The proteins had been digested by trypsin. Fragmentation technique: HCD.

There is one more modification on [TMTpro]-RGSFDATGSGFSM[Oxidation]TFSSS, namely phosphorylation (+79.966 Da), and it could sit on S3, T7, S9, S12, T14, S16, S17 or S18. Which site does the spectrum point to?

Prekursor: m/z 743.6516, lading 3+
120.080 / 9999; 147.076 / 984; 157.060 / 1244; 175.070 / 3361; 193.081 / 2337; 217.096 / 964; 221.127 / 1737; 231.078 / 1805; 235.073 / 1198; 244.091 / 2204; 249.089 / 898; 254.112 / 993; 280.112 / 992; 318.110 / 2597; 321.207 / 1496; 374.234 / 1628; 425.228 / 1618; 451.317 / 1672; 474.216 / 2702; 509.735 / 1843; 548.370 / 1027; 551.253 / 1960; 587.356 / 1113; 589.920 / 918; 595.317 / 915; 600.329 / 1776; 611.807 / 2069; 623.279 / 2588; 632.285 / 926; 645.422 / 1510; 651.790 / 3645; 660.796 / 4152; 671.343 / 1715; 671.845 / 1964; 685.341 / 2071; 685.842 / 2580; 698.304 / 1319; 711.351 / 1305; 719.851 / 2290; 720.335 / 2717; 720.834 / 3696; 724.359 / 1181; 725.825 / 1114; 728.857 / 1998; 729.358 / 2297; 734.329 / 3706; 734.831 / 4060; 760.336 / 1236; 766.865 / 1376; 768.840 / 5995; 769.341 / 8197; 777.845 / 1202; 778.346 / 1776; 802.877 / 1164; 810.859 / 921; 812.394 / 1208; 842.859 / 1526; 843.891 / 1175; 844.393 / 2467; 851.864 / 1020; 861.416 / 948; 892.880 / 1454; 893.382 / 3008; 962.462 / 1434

The fragment evidence, b_5 2+ at 474.216 and b_6 2+ at 509.735, agrees with S3 but not with T7. S3 fits b_5 2+ at 474.216 and b_6 2+ at 509.735; the alternative, S9, fails to. S3 accounts for b_5 2+ at 474.216, b_10 2+ at 660.796 and b_11 2+ at 734.329, which S12 cannot do. The position is S3, as in [TMTpro]-RGS[Phospho]FDATGSGFSM[Oxidation]TFSSS.

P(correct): 95%
Assigned peaks: imm(F) at 120.080; y_2-H2O at 175.070; y_2 at 193.081; int. M[Oxidation]T-H2O at 231.078; int. SM[Oxidation] at 235.073; int. M[Oxidation]T at 249.089; y_3 at 280.112; b_5-H3PO4 2+ at 425.228; b_5 2+ at 474.216; b_6 2+ at 509.735; b_7-H2O 2+ at 551.253; b_3-H3PO4 at 587.356; b_10-H3PO4 2+ at 611.807; b_9-H2O 2+ at 623.279; b_9 2+ at 632.285; b_10-H2O 2+ at 651.790; b_10 2+ at 660.796; b_12-H3PO4 2+ at 728.857; b_12-H3PO4 2+ isotope at 729.358; b_11 2+ at 734.329; b_11 2+ isotope at 734.831; b_12-H2O 2+ at 768.840; b_12-H2O 2+ isotope at 769.341; b_12 2+ at 777.845; b_12 2+ isotope at 778.346; b_14-H2O 2+ at 892.880; b_14-H2O 2+ isotope at 893.382